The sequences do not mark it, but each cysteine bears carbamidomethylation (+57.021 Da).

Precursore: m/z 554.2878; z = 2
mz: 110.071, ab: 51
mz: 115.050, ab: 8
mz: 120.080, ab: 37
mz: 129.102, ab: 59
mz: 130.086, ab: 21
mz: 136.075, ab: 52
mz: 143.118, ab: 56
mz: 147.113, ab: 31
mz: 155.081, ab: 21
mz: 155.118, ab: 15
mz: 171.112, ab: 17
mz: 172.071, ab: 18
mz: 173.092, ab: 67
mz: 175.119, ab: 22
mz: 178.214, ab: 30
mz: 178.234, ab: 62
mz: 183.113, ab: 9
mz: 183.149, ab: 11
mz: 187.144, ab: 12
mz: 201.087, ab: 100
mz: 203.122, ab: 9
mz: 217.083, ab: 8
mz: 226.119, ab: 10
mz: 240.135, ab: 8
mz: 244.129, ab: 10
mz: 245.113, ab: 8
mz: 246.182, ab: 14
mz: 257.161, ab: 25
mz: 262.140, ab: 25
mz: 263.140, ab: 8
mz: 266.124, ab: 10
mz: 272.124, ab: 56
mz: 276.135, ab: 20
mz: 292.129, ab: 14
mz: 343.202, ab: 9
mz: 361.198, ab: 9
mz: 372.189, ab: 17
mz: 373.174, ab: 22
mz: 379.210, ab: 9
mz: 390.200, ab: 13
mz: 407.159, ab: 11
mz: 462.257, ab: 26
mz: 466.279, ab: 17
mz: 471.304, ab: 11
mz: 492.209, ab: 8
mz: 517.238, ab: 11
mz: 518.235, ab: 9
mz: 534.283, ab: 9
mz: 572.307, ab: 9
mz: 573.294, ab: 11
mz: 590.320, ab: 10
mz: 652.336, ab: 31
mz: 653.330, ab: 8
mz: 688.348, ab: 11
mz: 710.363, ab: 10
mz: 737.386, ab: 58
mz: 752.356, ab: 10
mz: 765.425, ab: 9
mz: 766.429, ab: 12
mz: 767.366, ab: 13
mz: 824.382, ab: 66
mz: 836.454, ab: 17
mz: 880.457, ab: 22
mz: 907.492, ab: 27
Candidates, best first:
#1 AEAVFQSEVK | confident, 99%
Elemental formula: C49H78N12O17; Theoretical neutral mass: 1106.5608 Da; Precursor error: +0.2 ppm; Backbone bonds with an ion: 7 of 9; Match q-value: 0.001
Annotation: y1 (147.113), y2 (246.182), y4 (462.257), y5 (590.320), y6 (737.386), y7 (836.454), y8 (907.492), b2 (201.087), b3 (272.124), y1-H2O (129.102), y1-NH3 (130.086), y5-H2O (572.307), y5-NH3 (573.294), a2 (173.092), a3 (244.129), int(FQSE) (492.209), immonium F (120.080)

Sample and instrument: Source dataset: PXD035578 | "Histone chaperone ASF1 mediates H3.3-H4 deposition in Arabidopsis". The origin of the sample is Arabidopsis thaliana. Sample conditions: strain: Col-0; method: IP-MS, 140 min gradient, Orbitrap. Digestion of the proteins employed trypsin. Peptide fragmentation: HCD.